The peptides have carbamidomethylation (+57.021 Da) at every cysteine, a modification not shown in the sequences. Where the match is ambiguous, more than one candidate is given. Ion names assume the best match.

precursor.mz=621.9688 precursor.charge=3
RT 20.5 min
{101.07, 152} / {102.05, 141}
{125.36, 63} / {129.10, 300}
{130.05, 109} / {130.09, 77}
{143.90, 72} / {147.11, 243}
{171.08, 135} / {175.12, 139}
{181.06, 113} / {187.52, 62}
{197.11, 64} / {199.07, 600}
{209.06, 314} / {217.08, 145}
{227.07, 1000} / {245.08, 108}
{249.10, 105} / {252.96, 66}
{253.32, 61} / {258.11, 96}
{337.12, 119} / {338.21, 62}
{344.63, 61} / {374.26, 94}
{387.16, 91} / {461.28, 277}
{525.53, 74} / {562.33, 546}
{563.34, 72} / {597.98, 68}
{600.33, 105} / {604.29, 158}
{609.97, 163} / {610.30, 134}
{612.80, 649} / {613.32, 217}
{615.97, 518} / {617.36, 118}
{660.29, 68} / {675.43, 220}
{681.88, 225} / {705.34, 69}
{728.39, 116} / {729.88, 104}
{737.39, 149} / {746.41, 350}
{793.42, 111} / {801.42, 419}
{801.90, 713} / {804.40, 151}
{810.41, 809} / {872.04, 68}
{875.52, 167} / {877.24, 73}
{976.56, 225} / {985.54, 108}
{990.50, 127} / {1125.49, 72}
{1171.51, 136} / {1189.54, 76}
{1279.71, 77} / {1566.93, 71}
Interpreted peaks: 101.07 [immonium Q] | 102.05 [immonium E] | 130.05 [a(1)] | 175.12 [y(1)] | 217.08 [a(2)] | 227.07 [b(2)-H2O] | 245.08 [b(2)] | 258.11 [internal QE] | 338.21 [y(6)++] | 374.26 [y(3)] | 461.28 [y(4)] | 562.33 [y(5)] | 615.97 [parent-H2O+++] | 801.42 [y(14)-H2O++] | 801.90 [y(14)-NH3++] | 810.41 [y(14)++]
Putative IDs:
1. [Acetyl]-DSQEEEKTEALTSAKR (confidence 90%)
Molecular formula: C75H126N22O33
Calculated monoisotopic mass: 1862.8858 Da
Precursor error: -0.6 ppm
Cleavages seen: 6 of 15
Taxon: Homo sapiens
Observed mass: 1862.885 Da
Order not shown by the fragments: D1-S2, Q3-A10, A14-K15

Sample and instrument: The sample originates from Homo sapiens. Peptides were generated by digestion with trypsin. MS/MS fragmentation: HCD.